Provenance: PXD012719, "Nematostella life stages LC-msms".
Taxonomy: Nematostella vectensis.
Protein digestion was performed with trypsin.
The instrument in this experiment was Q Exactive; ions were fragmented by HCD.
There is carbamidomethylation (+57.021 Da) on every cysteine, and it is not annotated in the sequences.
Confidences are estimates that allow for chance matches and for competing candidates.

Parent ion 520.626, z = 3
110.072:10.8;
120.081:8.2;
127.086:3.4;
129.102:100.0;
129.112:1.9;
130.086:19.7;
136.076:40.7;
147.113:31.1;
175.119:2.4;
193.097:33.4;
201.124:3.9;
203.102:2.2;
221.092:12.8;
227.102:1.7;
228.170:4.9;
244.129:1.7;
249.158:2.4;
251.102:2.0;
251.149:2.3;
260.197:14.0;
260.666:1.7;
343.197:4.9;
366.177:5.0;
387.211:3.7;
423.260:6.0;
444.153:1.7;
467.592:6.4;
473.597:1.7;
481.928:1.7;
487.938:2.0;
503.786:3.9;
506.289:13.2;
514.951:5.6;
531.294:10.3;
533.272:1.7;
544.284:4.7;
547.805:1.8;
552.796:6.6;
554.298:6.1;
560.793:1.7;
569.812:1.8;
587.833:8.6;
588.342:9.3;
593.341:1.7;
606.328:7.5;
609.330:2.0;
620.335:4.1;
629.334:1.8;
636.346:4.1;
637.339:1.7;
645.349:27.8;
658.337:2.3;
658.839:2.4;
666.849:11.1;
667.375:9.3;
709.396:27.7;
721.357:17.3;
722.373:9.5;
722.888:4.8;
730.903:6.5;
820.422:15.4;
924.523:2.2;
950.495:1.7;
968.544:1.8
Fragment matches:
147.113,y1
260.197,y2
423.260,y3
554.298,y4
924.523,y7
531.294,y8^2+
587.833,y9^2+
645.349,y10^2+
709.396,y11^2+
636.346,b5
503.786,b8^2+
129.102,y1-18
130.086,y1-17
127.086,b2-18^2+
560.793,b9-17^2+
514.951,prec-17^3+
244.129,internal KD
251.149,internal IH
366.177,internal DIH
110.072,H immonium
136.076,Y immonium
Likeliest peptide: [Carbamyl]-VKDIHEKIMYIK (confidence 45%); alternatively VKDIHEK[Carbamyl]IMYIK (confidence 40%)
The peaks do not settle the modification site.
Species: Nematostella vectensis; Observed mass: 1558.856 Da